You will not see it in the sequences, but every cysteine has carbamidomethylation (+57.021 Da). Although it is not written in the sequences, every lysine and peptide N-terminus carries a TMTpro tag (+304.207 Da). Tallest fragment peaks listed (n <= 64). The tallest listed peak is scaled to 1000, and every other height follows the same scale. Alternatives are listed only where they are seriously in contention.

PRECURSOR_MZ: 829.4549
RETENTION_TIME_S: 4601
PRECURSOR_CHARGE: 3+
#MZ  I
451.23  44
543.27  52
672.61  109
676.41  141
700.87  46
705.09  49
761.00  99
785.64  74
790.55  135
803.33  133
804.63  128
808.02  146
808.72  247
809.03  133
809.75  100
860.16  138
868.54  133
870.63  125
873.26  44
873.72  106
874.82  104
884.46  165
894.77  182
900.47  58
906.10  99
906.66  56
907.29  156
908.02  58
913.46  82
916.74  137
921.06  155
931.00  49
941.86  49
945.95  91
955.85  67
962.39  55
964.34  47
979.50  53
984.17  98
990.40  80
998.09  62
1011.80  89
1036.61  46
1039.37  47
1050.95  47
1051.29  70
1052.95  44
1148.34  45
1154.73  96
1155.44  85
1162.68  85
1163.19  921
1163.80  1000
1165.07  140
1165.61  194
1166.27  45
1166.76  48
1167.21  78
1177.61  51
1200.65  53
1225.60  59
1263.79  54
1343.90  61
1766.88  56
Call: SQGVFCCGPSPLTAIRK 90%
Modified residues: only the fixed ones
Elemental formula: C96[13C]14H182N26[15N]4O30S2
Mass error: -0.1 ppm
Bond coverage: 7 of 16
Precursor neutral mass: 2485.343 Da
Order not shown by the fragments: S1-Q2, F5-C7, P9-A14, I15-R16
Fragment assignments: {"676.41": "b4", "672.61": "y10^2", "906.10": "y13^2", "984.17": "y15^2", "955.85": "y14^2", "1343.90": "y10", "1766.88": "b14", "1200.65": "b8", "451.23": "y1"}

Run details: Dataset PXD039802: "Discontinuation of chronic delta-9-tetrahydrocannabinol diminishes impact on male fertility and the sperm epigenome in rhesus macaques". Sample origin: Macaca mulatta. Sample conditions: run type: fraction series; material: seminal fluid; mixed conditions: pre-THC, moderate THC, heavy THC and post-discontinuation samples plus pooled reference. Digestion enzyme: trypsin. MS/MS acquired on Orbitrap Fusion. MS2 resolution: low (0.5 m/z tolerance).